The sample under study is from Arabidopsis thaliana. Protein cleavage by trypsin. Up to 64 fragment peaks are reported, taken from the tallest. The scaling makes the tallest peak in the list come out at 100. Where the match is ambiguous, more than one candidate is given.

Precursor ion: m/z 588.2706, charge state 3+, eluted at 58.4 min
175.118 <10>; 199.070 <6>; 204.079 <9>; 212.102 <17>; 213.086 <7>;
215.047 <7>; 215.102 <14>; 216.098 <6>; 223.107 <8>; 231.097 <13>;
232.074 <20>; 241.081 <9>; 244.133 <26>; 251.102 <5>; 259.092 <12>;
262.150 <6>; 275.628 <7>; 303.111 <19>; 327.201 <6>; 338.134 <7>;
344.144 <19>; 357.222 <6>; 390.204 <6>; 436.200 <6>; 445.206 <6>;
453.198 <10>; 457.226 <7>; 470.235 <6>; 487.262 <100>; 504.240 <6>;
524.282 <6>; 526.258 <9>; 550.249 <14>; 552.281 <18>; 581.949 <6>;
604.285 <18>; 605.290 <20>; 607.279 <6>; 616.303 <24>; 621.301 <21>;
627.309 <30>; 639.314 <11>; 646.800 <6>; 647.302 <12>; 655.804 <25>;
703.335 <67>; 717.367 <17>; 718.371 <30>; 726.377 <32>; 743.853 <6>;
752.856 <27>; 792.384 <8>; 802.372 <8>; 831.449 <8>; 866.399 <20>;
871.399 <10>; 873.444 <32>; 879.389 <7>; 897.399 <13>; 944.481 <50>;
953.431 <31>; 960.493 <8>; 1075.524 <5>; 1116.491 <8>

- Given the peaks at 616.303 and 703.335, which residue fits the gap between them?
  The residue matching the gap of 87.032 is serine (S), residue mass 87.032.

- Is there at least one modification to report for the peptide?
  No.

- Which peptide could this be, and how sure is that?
  1) EEPPPPYSYSEPQSR [99%]

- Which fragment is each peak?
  {"y1": 175.118, "int. QS": 216.098, "int. YS-28": 223.107, "a2": 231.097, "b2-18": 241.081, "y4^2+": 244.133, "int. YS": 251.102, "b2": 259.092, "y2": 262.150, "b3-18": 338.134, "y3": 390.204, "int. PPYS": 445.206, "b4": 453.198, "y4-17": 470.235, "y4": 487.262, "b5": 550.249, "int. PPPPY": 552.281, "y10^2+": 607.279, "y5": 616.303, "int. PPPPYS": 639.314, "y11-18^2+": 646.800, "b6": 647.302, "y11^2+": 655.804, "y6": 703.335, "y13-18^2+": 743.853, "y13^2+": 752.856, "y7": 866.399, "b8-18": 879.389, "b8": 897.399, "y8": 953.431, "y9": 1116.491}

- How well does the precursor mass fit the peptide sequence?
  Using the theoretical m/z of 588.2688, one obtains an error of +3.0 ppm.

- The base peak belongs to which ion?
  The ion observed at m/z 487.262 is y4. It represents the last 4 residues (PQSR), charge 1+.

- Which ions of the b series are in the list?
  b2, b4, b5, b6 and b8.